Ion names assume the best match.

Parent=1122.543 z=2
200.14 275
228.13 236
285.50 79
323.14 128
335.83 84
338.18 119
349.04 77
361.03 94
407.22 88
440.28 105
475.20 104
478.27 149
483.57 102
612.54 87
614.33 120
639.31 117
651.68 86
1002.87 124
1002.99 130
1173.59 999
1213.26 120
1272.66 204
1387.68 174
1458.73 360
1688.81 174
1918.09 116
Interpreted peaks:
* 200.14 = a2
* 228.13 = b2
* 338.18 = y2
* 614.33 = y4
* 639.31 = b6-H2O
* 1173.59 = y9
* 1272.66 = y10
* 1387.68 = y11
* 1458.73 = y12
* 1688.81 = y14
Possible identities:
1) NIAEQTEADVPSFVEYIYR - 0.90
Modifications: none
Formula: C101H150N24O34
Theoretical neutral mass: 2243.0746 Da
Bonds covered: 8 of 18
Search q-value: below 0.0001
Protein: Citrate transporter (CT0294, Q8KFM8)
Residues: 443-461
Species: Chlorobaculum tepidum
Measured neutral mass: 2243.071 Da

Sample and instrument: The analysed material came from Chlorobaculum tepidum TLS. Sample details: material: whole cell lysate; time: 40 hours post incubation. The peptides result from digestion with trypsin. Fragmentation was done with HCD.